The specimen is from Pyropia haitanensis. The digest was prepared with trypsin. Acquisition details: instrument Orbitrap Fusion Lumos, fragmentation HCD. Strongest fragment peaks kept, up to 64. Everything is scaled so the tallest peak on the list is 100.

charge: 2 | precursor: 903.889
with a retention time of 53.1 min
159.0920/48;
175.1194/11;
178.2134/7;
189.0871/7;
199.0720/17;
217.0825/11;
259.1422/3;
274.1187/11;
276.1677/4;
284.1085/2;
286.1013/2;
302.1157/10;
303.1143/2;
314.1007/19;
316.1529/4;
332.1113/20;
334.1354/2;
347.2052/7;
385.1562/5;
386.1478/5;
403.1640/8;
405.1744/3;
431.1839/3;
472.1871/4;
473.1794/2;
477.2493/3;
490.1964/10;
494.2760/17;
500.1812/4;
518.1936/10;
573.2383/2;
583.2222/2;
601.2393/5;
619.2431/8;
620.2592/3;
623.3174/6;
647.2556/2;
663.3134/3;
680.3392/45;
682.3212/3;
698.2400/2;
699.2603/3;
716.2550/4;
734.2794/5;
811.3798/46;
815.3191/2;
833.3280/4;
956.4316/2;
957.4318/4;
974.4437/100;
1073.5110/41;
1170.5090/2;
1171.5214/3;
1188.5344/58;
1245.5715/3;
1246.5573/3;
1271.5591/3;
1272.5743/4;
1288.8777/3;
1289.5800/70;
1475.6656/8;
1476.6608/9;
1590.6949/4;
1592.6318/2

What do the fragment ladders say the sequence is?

From precursor m/z 903.889 and charge 2+, the neutral mass comes to 1805.763 Da.

y ions, from the C-terminus, starting at water plus a proton (19.018):
y1 175.1194: +156.1016 = R
y2 276.1677: +101.0483 = T
y3 347.2052: +71.0375 = A
y4 494.2760: +147.0708 = F
y5 623.3174: +129.0414 = E
y6 680.3392: +57.0218 = G
y7 811.3798: +131.0406 = M
y8 974.4437: +163.0639 = Y
y9 1073.5110: +99.0673 = V
y10 1188.5344: +115.0234 = D
y11 1289.5800: +101.0456 = T
y12 1475.6656: +186.0856 = W
y13 1590.6949: +115.0293 = D
Taking the last y ion from MH+ leaves 216.08 = maybe C + L/I, or D + T, or E + S; order not shown

Starting from a proton (1.007), the b series reads from the N-terminus:
b2 217.0825: +216.0752 = maybe C + L/I, or D + T, or E + S; order not shown
b3 332.1113: +115.0288 = D
b4 518.1936: +186.0823 = W
b5 619.2431: +101.0495 = T
b7 833.3280: +214.0849 = maybe D + V; order not shown

Sequence with mass gaps: [216.0752]DWTDVYMGEFATR.

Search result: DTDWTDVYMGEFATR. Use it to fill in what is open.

The gap of 216.0752 is DT, calculated 216.075.
The whole peptide comes to 1805.757 Da, against 1805.763 measured.

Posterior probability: 0.99
Marked peaks: 159.0920 Imm-W, 175.1194 y1, 189.0871 a2, 199.0720 b2-H2O, 217.0825 b2, 259.1422 y2-NH3, 274.1187 internal DW-CO, 276.1677 y2, 302.1157 internal DW, 314.1007 b3-H2O, 316.1529 internal TDV, 332.1113 b3, 347.2052 y3, 403.1640 internal TDW, 477.2493 y4-NH3, 490.1964 a4, 494.2760 y4, 500.1812 b4-H2O, 518.1936 b4, 619.2431 b5, 623.3174 y5, 663.3134 y6-NH3, 680.3392 y6, 716.2550 b6-H2O, 811.3798 y7, 815.3191 b7-H2O, 833.3280 b7, 956.4316 y8-H2O, 974.4437 y8, 1073.5110 y9, 1171.5214 y10-NH3, 1188.5344 y10, 1289.5800 y11, 1475.6656 y12, 1476.6608 y12 13C, 1590.6949 y13